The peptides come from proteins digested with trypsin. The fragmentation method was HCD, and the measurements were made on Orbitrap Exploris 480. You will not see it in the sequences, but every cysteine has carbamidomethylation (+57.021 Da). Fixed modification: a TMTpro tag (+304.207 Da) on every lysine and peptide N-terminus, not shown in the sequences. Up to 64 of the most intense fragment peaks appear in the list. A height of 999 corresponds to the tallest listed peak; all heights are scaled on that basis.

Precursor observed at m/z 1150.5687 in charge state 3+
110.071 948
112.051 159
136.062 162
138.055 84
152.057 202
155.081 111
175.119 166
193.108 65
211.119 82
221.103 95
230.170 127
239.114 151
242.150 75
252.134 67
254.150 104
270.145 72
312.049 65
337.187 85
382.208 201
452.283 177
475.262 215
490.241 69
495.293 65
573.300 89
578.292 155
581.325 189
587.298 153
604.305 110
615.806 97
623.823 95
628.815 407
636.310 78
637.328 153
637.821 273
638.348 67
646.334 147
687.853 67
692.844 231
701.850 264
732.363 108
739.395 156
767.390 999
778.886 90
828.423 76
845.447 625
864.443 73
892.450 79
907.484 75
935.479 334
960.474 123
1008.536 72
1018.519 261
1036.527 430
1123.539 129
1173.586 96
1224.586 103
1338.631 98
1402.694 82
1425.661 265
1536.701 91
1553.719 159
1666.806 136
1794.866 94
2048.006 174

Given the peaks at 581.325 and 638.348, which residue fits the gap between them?
Gap: 57.023 | Match: glycine (G) | Residue mass: 57.021

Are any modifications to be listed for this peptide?
None.

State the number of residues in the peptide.
Length: 28 residues.

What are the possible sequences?
FEGEPATHTQPGVQLQSNTYDLQESNVR (99%)

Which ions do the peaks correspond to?
110.071 is imm(H), 155.081 is internal-PG, 175.119 is y_1, 211.119 is internal-TH-CO, 221.103 is internal-TH-H2O, 239.114 is internal-TH, 242.150 is internal-QL, 252.134 is internal-PAT-H2O, 254.150 is internal-PGV, 270.145 is internal-PAT, 382.208 is internal-QPGV, 452.283 is b_1, 475.262 is y_4, 495.293 is internal-PGVQL, 578.292 is b_8-H2O++, 581.325 is b_2, 587.298 is b_8++, 604.305 is y_5, 628.815 is b_9-H2O++, 636.310 is internal-PATHTQ, 637.821 is b_9++, 638.348 is b_3, 692.844 is b_10-H2O++, 701.850 is b_10++, 732.363 is y_6, 739.395 is a_4, 767.390 is b_4, 778.886 is b_12++, 828.423 is b_13++, 845.447 is y_7, 864.443 is b_5, 892.450 is b_14++, 907.484 is a_6, 935.479 is b_6, 960.474 is y_8, 1008.536 is a_7, 1018.519 is b_7-H2O, 1036.527 is b_7, 1123.539 is y_9, 1173.586 is b_8, 1224.586 is y_10, 1338.631 is y_11, 1402.694 is b_10, 1425.661 is y_12, 1536.701 is y_13-NH3, 1553.719 is y_13, 1666.806 is y_14, 1794.866 is y_15, 2048.006 is y_18

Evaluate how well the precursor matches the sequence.
Compared with the calculated m/z (1150.5679), the error amounts to +0.7 ppm.

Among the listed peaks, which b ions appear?
b1, b2, b3, b4, b5, b6, b7, b8, b9, b10, b12, b13 and b14.